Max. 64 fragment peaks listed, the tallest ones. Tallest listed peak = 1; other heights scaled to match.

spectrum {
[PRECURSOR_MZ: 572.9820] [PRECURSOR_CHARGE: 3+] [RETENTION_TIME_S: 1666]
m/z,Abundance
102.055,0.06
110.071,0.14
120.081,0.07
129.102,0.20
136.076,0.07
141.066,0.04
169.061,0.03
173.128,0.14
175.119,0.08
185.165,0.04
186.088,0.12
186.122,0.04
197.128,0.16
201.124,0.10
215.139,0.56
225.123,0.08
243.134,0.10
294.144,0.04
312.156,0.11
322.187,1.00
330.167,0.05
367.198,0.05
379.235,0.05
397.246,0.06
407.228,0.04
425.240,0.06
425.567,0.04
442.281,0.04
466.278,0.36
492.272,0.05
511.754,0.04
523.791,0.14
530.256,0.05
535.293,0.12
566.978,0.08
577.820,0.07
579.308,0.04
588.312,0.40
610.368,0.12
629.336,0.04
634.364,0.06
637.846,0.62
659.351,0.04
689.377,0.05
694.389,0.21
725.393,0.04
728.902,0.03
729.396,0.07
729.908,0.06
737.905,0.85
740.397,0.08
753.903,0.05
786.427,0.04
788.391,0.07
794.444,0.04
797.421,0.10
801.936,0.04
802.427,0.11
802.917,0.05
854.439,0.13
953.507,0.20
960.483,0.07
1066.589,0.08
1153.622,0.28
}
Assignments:
y1 +R 175.119
y2 +F 322.187
y7++ 466.278
y8++ +D 523.791
y9++ +E 588.312
y10++ +V 637.846
y11++ +L 694.389
y12++ +S 737.905
y12+++ 492.272
y13++ +L 794.444
b2 +EL 243.134
b3 +S 330.167
y5-NH3 689.377
y6-NH3 786.427
y9-H2O++ 579.308
y10-NH3++ 629.336
y12-H2O++ 728.902
y12-NH3++ 729.396
b2-H2O 225.123
b3-H2O 312.156
b4-H2O 425.240
a1 102.055
a2 215.139
p-H2O+++ 566.978
int LS-CO 173.128
int LS 201.124
immonium F 120.081
Putative IDs: {"ELSLVEDKPRLDFR": "high"}
Precursor mass error: +2.1 ppm | Intensity explained: 64% | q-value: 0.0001 | Taxon: Akkermansia muciniphila | Order not fixed by the main ion series: K8-D12

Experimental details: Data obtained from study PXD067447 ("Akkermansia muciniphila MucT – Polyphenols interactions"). The sample was sourced from Akkermansia muciniphila ATCC BAA-835. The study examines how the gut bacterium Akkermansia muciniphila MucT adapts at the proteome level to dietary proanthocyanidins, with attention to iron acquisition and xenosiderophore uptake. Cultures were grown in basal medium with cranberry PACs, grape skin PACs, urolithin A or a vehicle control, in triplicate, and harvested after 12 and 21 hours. Sample details: strain: MucT (ATCC BAA-835); material: cells; medium: basal medium; treatment: vehicle control; time: 21 h. Protease for the digest: trypsin. The mass spectrometer used was Orbitrap Exploris 480, with HCD as the fragmentation method.